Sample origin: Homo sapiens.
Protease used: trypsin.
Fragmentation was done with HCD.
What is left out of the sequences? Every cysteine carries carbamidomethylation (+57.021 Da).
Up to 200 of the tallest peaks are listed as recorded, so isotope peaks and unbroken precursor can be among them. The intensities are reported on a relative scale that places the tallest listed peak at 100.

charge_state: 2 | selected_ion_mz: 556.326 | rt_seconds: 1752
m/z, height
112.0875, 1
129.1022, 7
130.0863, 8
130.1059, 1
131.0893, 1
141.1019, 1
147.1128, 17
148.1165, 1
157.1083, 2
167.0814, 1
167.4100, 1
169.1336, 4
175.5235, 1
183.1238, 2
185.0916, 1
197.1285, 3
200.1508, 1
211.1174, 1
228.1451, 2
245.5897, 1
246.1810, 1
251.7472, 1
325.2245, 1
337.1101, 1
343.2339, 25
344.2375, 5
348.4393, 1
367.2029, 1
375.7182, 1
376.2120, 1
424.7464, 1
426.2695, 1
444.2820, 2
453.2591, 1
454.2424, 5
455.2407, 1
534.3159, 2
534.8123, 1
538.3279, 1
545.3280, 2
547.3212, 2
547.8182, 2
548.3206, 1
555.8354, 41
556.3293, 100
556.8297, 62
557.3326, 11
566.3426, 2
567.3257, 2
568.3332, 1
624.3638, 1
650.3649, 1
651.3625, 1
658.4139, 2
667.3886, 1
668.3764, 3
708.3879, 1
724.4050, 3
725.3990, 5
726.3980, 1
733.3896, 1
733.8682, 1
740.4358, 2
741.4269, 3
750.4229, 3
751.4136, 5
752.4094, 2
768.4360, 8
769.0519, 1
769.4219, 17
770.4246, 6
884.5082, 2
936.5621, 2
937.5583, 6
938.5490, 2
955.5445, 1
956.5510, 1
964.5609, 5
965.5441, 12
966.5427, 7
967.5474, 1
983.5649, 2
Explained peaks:
| m/z | ion |
|---|---|
| 147.11 | y1 +K |
| 246.18 | y2 +V |
| 343.23 | y3 +P |
| 444.28 | y4 +T |
| 545.33 | y5 +T |
| 658.41 | y6 +I |
| 884.51 | y8 +PQ[Deamidated] |
| 955.54 | y9 +A |
| 228.15 | b2 +RA |
| 454.24 | b4 +PQ[Deamidated] |
| 567.33 | b5 +I |
| 668.38 | b6 +T |
| 769.42 | b7 +T |
| 965.54 | b9 +PV |
| 129.10 | y1-H2O |
| 130.09 | y1-NH3 |
| 325.22 | y3-H2O |
| 426.27 | y4-H2O |
| 211.12 | b2-NH3 |
| 650.36 | b6-H2O |
| 751.41 | b7-H2O |
| 376.21 | b7-H2O²⁺ |
| 200.15 | a2 |
| 741.43 | a7 |
| 547.32 | precursor-H2O²⁺ |
| 547.82 | precursor-NH3²⁺ |
| 556.33 | precursor²⁺ |
| 169.13 | int. PV-CO |
| 197.13 | int. PV |
| 112.09 | imm R-NH3 |
| 130.11 | y1-H2O+i |
| 131.09 | y1-NH3+i |
| 148.12 | y1+i |
| 344.24 | y3+i |
| 548.32 | precursor-NH3²⁺+i |
| 556.83 | precursor²⁺+i |
| 557.33 | precursor²⁺+2i |
| 568.33 | b5+i |
| 770.42 | b7+i |
| 956.55 | y9+i |
| 966.54 | b9+i |
| 967.55 | b9+2i |
Top hit: RAPQ[Deamidated]ITTPVK
ID confidence: firm, 99%
Other candidates: none
Molecular formula: C49H86N14O15; Calculated mass: 1110.6397 Da; Cleavages seen: 8 of 9; Protein: Reticulon-1 (RTN1, Q16799)